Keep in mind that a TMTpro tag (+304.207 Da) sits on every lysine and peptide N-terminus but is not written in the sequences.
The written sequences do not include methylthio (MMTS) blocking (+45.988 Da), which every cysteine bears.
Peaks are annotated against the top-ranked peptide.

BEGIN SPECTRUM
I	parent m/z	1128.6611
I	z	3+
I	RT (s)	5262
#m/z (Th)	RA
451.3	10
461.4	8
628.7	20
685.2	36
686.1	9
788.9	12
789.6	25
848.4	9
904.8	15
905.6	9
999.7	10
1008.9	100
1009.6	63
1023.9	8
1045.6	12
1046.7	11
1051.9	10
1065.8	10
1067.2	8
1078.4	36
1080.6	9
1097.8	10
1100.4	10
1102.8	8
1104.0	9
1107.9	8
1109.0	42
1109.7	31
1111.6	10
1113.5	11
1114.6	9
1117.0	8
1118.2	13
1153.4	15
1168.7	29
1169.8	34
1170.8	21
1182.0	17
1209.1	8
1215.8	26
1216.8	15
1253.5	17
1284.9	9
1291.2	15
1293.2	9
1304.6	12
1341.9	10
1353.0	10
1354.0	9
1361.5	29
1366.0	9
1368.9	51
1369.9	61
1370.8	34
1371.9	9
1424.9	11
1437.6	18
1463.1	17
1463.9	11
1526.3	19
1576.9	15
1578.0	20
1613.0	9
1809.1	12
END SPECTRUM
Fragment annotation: 451.3 y1 +K, 1168.7 y8, 1576.9 y12, 788.9 y12²⁺, 1008.9 y17²⁺, 1169.8 y20²⁺ +PLL, 461.4 b1 +R, 1045.6 b7, 628.7 b9²⁺ +PL, 1368.9 b10 +L, 685.2 b10²⁺, 904.8 b15²⁺, 1109.0 b19²⁺, 999.7 y17-H2O²⁺
Candidate: RPPPPPVPLLPPGTSPPVDPFTTLASK (very likely, 90%)
Mods: only the fixed ones; Chemical formula: C147[13C]14H257N33[15N]4O41; Theoretical neutral mass: 3382.9514 Da; Error: +3.0 ppm; Share of listed intensity explained: 33%; Cleavages seen: 7 of 26; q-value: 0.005; From protein: Synaptojanin-1 (SYNJ1, O43426); Neutral mass: 3382.961 Da; Order not fixed by the main ion series: P2-V7, P8-L9, P11-S15, P16-D19, P20-S26

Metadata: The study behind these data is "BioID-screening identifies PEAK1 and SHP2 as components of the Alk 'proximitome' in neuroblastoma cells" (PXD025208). The analysed material came from Homo sapiens. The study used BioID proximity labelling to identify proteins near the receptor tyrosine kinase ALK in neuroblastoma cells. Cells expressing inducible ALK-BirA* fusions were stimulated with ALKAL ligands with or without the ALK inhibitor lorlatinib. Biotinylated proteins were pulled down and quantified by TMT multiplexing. Sample details: strain: neuroblastoma cell line expressing inducible ALK-BirA*; material: cells; extract: streptavidin pull-down of biotinylated proteins. Protein cleavage by trypsin. The spectra come from Orbitrap Fusion Lumos, and fragmentation was by CID. MS2 resolution: low (0.5 m/z tolerance).